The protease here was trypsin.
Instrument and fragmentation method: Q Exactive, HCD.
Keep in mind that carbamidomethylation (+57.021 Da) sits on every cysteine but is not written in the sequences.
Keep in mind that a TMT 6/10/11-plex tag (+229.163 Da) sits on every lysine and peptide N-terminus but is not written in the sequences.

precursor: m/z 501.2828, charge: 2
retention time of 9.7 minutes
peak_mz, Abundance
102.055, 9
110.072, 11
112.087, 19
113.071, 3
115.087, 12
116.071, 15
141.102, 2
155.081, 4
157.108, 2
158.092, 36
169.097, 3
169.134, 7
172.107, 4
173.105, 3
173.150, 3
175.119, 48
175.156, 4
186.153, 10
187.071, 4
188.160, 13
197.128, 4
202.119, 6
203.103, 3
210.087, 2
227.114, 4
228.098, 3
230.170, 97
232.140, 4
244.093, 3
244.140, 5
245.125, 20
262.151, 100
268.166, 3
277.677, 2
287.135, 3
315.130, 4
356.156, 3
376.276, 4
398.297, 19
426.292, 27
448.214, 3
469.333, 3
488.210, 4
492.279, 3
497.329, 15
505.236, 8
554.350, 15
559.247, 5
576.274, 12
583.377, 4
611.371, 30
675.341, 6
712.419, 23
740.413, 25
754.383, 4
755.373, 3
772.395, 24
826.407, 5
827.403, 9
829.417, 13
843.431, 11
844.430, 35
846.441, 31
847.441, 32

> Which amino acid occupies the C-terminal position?
R, arginine.

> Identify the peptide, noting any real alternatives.
PVAGGESR (confidence 0.99)

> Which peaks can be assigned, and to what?
immonium E (102.06), immonium R-NH3 (112.09), y_1-H2O (157.11), y_1-NH3 (158.09), y_1 (175.12), int GE (187.07), whole tag (230.17), int GGE (244.09), y_2-H2O (244.14), y_2-NH3 (245.13), y_2 (262.15), int AGGE (315.13), a_2 (398.30), b_2 (426.29), y_4 (448.21), a_3 (469.33), y_5-NH3 (488.21), precursor-H2O++ (492.28), b_3 (497.33), y_5 (505.24), b_4 (554.35), y_6-NH3 (559.25), y_6 (576.27), a_5 (583.38), b_5 (611.37), y_7 (675.34), a_6 (712.42), b_6 (740.41)

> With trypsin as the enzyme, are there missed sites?
There are none.

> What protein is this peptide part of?
Collagen alpha-1(XII) chain (COL12A1, Q99715), residues 759 to 766.

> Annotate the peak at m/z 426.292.
The annotation at m/z 426.292 is b_2, which stands for the first 2 residues (PV), charge 1+.